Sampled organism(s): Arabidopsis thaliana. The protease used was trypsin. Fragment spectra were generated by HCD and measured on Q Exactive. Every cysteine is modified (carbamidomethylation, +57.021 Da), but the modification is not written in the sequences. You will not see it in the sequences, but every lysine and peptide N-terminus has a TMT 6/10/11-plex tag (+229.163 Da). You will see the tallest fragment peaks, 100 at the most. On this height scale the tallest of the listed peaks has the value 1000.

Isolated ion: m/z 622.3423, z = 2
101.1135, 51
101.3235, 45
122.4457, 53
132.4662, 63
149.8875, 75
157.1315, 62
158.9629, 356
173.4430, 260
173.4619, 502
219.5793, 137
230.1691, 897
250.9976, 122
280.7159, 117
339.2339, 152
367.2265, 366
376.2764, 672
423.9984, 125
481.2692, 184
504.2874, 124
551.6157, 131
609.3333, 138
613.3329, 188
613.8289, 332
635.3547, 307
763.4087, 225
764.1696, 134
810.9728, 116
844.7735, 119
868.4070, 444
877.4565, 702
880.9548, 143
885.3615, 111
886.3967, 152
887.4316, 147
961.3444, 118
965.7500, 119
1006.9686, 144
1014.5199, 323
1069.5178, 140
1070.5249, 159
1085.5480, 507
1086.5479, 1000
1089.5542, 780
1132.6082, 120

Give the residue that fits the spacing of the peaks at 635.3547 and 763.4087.
The gap is 128.0540, which matches glutamine (Q), residue mass 128.0586.

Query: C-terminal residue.
Lysine, written K.

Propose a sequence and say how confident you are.
HNQGSDK
Estimated confidence: 90%

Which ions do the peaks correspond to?
376.2764 y1; 635.3547 y4; 763.4087 y5; 877.4565 y6; 367.2265 b1; 481.2692 b2; 609.3333 b3; 868.4070 b6; 339.2339 a1; 613.3329 precursor-18^2; 613.8289 precursor-17^2; 230.1691 intact tag